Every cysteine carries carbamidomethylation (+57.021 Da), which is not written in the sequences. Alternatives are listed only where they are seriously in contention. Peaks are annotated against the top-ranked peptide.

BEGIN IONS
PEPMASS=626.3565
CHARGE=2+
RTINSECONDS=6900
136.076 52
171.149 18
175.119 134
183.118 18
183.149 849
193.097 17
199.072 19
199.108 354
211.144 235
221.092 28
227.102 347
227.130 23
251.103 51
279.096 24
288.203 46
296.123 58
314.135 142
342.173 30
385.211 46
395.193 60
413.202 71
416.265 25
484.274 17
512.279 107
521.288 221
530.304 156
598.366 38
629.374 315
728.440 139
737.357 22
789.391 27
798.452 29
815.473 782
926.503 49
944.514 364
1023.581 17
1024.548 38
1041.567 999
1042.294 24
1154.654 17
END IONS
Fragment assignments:
ion	m/z
y1	175.12
y2	288.20
y3	416.27
y4	530.30
y5	629.37
y6	728.44
y7	815.47
y8	944.51
y9	1041.57
y9(2+)	521.29
y10	1154.65
b2	211.14
y7-17	798.45
y8-18	926.50
y9-17	1024.55
y9-18(2+)	512.28
a2	183.15
PE-28 internal	199.11
PE internal	227.10
PES-18 internal	296.12
PES internal	314.14
PESV internal	413.20
Peptide matches:
  PLPESVVNQIR: 0.99
Mods: none; Calculated mass: 1250.6983 Da; Explained intensity: 91%; Bond coverage: 10 of 10; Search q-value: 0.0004; Order not fixed by the main ion series: none

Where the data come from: Origin (species): Cupriavidus metallidurans CH34. The sample: medium: Tris-buffered mineral salt medium with sodium gluconate. Protease used: trypsin. Fragment spectra were generated by HCD and measured on Orbitrap Exploris 480.